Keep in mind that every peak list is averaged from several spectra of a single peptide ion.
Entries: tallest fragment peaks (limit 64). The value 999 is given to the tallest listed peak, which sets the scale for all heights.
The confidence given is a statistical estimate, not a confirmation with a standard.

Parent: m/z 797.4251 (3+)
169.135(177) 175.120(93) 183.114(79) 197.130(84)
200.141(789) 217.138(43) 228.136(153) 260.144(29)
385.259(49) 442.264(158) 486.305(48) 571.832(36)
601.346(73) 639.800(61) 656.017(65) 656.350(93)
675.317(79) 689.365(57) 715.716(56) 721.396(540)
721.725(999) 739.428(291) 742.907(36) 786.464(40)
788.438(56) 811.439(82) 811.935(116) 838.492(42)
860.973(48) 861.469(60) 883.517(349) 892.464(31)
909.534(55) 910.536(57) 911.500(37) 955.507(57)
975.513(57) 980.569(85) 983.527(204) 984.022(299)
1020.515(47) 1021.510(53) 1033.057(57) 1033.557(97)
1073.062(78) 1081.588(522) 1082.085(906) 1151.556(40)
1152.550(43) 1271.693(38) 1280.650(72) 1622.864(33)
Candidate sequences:
1. NIPVGSTVHN[Deamidated]VEMKPGKGGQLAR - 95%
Modifications: deamidation on N10; Monoisotopic mass: 2389.2536 Da; Backbone bonds with an ion: 14 of 22; Protein match: Large ribosomal subunit protein uL2 (rplB, P60422); Protein positions: 134-156; Organism: Escherichia coli
Ions assigned:
| m/z | ion |
|---|---|
| 169.135 | internal PV-CO |
| 175.120 | y1+ |
| 197.130 | internal PV |
| 200.141 | a2+ |
| 228.136 | b2+ |
| 260.144 | internal MK |
| 442.264 | y9++ |
| 571.832 | y11++ |
| 601.346 | y6+ |
| 689.365 | y20+++ |
| 721.725 | y21+++ |
| 786.464 | y8+ |
| 811.935 | y15++ |
| 861.469 | y16++ |
| 883.517 | y9+ |
| 955.507 | y18++ |
| 975.513 | y19-NH3++ |
| 984.022 | y19++ |
| 1020.515 | b10+ |
| 1021.510 | b10+ isotope |
| 1033.557 | y20++ |
| 1073.062 | b21++ |
| 1082.085 | y21++ |
| 1271.693 | y12+ |
| 1622.864 | y15+ |

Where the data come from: The sample was taken from Escherichia coli. Fragmentation technique: HCD.